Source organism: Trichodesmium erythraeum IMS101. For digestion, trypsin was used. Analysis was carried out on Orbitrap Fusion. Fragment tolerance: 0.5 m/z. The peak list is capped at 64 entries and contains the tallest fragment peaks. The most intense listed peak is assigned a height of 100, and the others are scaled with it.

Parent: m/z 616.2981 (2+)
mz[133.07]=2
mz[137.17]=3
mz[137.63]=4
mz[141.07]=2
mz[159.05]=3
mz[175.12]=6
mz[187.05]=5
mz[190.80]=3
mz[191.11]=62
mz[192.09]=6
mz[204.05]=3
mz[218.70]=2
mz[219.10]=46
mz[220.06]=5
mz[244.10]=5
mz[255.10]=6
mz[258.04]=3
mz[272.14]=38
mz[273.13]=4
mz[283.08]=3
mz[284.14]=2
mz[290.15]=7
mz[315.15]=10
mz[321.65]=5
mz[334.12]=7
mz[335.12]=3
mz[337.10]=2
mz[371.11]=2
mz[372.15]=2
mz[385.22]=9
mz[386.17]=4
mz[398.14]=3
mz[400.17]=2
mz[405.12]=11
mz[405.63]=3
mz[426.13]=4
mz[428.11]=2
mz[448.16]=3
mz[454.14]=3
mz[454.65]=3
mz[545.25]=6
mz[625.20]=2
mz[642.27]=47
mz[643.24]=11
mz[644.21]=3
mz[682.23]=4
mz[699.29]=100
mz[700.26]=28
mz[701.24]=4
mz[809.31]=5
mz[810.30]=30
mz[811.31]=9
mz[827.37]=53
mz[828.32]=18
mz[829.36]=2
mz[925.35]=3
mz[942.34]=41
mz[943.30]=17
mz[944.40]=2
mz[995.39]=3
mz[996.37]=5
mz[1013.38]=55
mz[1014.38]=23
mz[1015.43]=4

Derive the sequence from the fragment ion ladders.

Since the precursor at m/z 616.2981 has charge 2+, its neutral mass is 1230.582 Da.

y series, read from the C-terminus, starting from water plus a proton (19.018):
y1 175.12: +156.10 = R
y2 272.14: +97.02 = P
y3 385.22: +113.08 = L/I
y4 545.25: +160.03 = C(+57.02)
y5 642.27: +97.02 = P
y6 699.29: +57.02 = G
y7 827.37: +128.08 = K/Q
y8 942.34: +114.97 = D
y9 1013.38: +71.04 = A
Step from the last y ion to MH+: 218.21 = a gap (could be A + F, or A + M(+15.99), or M + S, in either order)

b series from the N-terminal end, starting value H+ (1.007):
b2 219.10: +218.09 = a gap (could be A + F, or A + M(+15.99), or M + S, in either order)
b3 290.15: +71.05 = A
b4 405.12: +114.97 = D

From these steps alone: {218.09}AD(K/Q)GPC[+57.0215]LPR. Leu and Ile weigh the same, so both are written L.

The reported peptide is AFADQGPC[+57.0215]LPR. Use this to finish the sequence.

218.09 = AF (calculated 218.106)
The whole peptide comes to 1230.582 Da, against 1230.582 measured.

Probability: 99%
Ion assignments: y(1)+ +R = 175.12 | y(2)+ +P = 272.14 | y(3)+ +L = 385.22 | y(4)+ +C[+57.0215] = 545.25 | y(5)+ +P = 642.27 | y(5)++ = 321.65 | y(6)+ +G = 699.29 | y(7)+ +Q = 827.37 | y(8)+ +D = 942.34 | y(9)+ +A = 1013.38 | b(2)+ +AF = 219.10 | b(3)+ +A = 290.15 | b(4)+ +D = 405.12 | y(2)-NH3+ = 255.10 | y(5)-NH3+ = 625.20 | y(6)-NH3+ = 682.23 | y(7)-NH3+ = 810.30 | y(8)-NH3+ = 925.35 | y(9)-H2O+ = 995.39 | y(9)-NH3+ = 996.37 | a(2)+ = 191.11 | y(5)+ isotope = 643.24 | y(6)+ isotope = 700.26 | y(7)-NH3+ isotope = 811.31 | y(7)+ isotope = 828.32 | y(8)+ isotope = 943.30 | y(9)+ isotope = 1014.38